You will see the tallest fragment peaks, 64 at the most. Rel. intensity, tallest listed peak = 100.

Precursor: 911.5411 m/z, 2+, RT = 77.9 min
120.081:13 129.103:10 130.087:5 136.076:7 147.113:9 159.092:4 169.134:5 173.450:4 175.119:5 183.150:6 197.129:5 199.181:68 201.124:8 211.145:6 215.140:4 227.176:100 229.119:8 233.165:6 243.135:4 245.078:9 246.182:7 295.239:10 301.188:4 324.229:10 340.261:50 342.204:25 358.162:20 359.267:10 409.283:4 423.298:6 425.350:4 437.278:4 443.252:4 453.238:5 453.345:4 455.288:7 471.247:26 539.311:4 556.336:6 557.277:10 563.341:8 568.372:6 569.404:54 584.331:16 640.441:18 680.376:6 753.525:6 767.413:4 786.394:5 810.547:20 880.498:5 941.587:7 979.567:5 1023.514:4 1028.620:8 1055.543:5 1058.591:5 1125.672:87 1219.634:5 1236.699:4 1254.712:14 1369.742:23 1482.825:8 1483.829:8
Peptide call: LLLLDEPSMGLAPILVK - confident, 99%
PTMs: none | Calculated mass: 1821.0685 Da | Error: -0.5 ppm | Bond coverage: 14 of 16 | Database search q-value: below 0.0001 | Neutral mass: 1821.068 Da | Order not fixed by the main ion series: P13-I14
Ions assigned:
129.103 y1-18
130.087 y1-17
147.113 y1
183.150 int. PI-28
199.181 a2
201.124 int. LD-28
211.145 int. PI
227.176 b2
229.119 int. LD
245.078 int. DE
246.182 y2
324.229 int. PIL
340.261 b3
342.204 int. LLD
358.162 int. LDE
359.267 y3
423.298 int. PILV
425.350 a4
453.345 b4
455.288 int. LLLD
471.247 int. LLDE
557.277 int. PSMGLA
563.341 y11^2+
568.372 b5
569.404 y5
640.441 y6
753.525 y7
810.547 y8
941.587 y9
1028.620 y10
1125.672 y11
1236.699 y12-18
1254.712 y12
1369.742 y13
1482.825 y14
1483.829 y14 M+1

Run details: Sample details: organism: mouse cecal microbiota; treatment: 100% U-13C glucose labelling; medium: deoxygenated M9 medium with 0.3 g/L sodium thioglycolate; setting: anaerobic incubation. Peptides were produced with trypsin as the protease. Spectra were acquired by HCD fragmentation; the instrument was Orbitrap Fusion Lumos.